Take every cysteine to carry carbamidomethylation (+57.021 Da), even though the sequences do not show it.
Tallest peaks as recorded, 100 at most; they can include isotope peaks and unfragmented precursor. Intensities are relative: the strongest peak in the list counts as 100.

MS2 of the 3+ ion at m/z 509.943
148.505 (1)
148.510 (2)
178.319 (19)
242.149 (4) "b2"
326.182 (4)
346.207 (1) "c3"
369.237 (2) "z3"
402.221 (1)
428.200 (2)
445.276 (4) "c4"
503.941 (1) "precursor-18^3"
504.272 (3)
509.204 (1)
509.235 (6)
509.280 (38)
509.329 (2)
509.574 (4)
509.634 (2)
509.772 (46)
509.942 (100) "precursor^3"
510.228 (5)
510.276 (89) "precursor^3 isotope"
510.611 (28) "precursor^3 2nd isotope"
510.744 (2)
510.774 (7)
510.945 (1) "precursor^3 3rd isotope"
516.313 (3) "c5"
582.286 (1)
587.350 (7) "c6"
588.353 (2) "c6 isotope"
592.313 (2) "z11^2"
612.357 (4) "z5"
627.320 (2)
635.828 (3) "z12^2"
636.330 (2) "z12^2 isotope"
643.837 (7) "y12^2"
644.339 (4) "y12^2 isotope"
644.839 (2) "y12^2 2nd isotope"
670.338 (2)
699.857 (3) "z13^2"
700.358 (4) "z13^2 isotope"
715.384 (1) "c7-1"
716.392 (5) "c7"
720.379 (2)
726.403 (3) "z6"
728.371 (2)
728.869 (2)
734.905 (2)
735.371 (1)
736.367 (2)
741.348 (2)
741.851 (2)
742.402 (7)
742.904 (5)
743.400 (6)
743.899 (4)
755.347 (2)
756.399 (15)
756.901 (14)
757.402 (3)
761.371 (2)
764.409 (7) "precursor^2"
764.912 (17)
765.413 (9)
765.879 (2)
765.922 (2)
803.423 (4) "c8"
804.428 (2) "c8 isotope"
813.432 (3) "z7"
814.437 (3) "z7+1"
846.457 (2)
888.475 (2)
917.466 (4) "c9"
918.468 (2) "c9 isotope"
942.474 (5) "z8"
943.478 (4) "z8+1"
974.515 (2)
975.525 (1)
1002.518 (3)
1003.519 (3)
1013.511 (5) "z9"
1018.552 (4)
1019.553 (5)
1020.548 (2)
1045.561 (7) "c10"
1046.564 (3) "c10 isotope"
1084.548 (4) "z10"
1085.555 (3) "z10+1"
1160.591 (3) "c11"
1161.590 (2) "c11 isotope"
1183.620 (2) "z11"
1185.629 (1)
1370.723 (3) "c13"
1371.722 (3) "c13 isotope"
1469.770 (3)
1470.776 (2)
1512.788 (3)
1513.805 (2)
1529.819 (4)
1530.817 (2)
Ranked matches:
  LQSVAAESNKDLPR (prob. 99%)
Mods: none; Formula: C64H110N20O23; Calculated monoisotopic mass: 1526.8053 Da; Share of listed intensity explained: 54%; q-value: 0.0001; Precursor neutral mass: 1526.807 Da; Residues whose order the peaks leave open: L12-P13

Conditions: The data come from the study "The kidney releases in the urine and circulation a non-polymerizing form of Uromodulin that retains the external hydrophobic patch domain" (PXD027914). Recorded for this sample: organism: Homo sapiens; method: Orbitrap Fusion Lumos, trypsin digest, EThcD. The enzyme used for digestion was trypsin. The spectra were recorded with EThcD fragmentation.